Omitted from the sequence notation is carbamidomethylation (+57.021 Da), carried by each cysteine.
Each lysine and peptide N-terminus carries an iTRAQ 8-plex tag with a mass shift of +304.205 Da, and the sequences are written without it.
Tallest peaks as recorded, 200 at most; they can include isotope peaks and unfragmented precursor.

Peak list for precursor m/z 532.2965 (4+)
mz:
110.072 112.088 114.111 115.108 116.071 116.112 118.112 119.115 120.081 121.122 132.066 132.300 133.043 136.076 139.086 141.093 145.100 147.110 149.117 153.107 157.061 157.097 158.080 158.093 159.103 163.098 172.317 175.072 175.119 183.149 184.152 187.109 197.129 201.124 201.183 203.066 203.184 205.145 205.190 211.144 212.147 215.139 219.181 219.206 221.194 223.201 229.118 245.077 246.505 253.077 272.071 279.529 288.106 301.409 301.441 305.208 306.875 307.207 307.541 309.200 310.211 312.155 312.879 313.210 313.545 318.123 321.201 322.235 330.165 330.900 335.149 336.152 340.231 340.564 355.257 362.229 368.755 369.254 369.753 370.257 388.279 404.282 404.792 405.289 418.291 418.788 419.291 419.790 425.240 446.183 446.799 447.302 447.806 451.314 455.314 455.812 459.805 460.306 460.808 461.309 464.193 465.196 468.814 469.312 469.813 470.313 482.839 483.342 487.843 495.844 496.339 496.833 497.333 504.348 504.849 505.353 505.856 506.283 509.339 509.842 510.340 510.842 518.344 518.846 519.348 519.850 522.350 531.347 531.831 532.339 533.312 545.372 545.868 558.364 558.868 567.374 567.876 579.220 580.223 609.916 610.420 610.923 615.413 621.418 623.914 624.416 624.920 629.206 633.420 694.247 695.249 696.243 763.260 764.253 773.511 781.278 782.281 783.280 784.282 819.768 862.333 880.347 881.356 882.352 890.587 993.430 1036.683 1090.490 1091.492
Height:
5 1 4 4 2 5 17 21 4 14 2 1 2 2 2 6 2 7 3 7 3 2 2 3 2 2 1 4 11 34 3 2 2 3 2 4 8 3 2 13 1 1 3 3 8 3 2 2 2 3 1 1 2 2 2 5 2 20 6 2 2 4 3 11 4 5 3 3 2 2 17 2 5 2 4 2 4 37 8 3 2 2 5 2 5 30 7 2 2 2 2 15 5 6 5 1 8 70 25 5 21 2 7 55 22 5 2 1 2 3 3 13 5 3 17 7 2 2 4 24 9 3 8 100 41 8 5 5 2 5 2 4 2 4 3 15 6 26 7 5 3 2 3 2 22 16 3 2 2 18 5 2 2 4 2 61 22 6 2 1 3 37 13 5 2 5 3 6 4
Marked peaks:
175.12  y_1
335.15  y_2
464.19  y_3
579.22  y_4
694.25  y_5
781.28  y_6
880.35  y_7
993.43  y_8
1090.49  y_9
369.25  b_1(2+)
418.79  b_2(2+)
469.31  b_3(2+)
1036.68  b_4
518.85  b_4(2+)
567.37  b_5(2+)
623.91  b_6(2+)
158.09  y_1-17
318.12  y_2-17
446.18  y_3-18
763.26  y_6-18
764.25  y_6-17
862.33  y_7-18
460.31  b_3-18(2+)
509.84  b_4-18(2+)
558.36  b_5-18(2+)
615.41  b_6-17(2+)
175.07  internal SD-28
183.15  internal PI-28
187.11  internal VS
197.13  internal VP
201.12  internal VT
203.07  internal SD
211.14  internal PI
245.08  internal DE
310.21  internal VPI
112.09  R-17 immonium
133.04  C(cam) immonium
114.11  reporter ion
115.11  reporter ion
116.11  reporter ion
118.11  reporter ion
119.12  reporter ion
121.12  reporter ion
184.15  internal PI-28 13C
212.15  internal PI 13C
336.15  y_2 13C
369.75  b_1(2+) 13C
370.26  b_1(2+) 13C2
419.29  b_2(2+) 13C
419.79  b_2(2+) 13C2
460.81  b_3-18(2+) 13C
461.31  b_3-18(2+) 13C2
465.20  y_3 13C
469.81  b_3(2+) 13C
470.31  b_3(2+) 13C2
510.34  b_4-18(2+) 13C
510.84  b_4-18(2+) 13C2
519.35  b_4(2+) 13C
519.85  b_4(2+) 13C2
558.87  b_5-18(2+) 13C
567.88  b_5(2+) 13C
580.22  y_4 13C
624.42  b_6(2+) 13C
624.92  b_6(2+) 13C2
695.25  y_5 13C
782.28  y_6 13C
783.28  y_6 13C2
784.28  y_6 13C3
881.36  y_7 13C
882.35  y_7 13C2
1091.49  y_9 13C
Potential peptides:
  KVTVPIVSDDECR, almost certain, 99%
Calculated mass: 2125.1663 Da
Error: -4.4 ppm
Share of listed intensity explained: 72%
Bonds covered: 12 of 12
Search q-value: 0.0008
Measured neutral mass: 2125.157 Da
Peptide ends: one end was not made by the enzyme
Stretches of unproven order: none

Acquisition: Species sampled: Penaeus vannamei. The sample: material: hepatopancreas; treatment: white spot syndrome virus infection; time: 12 h post infection. Proteins were digested with trypsin. Run on Q Exactive HF.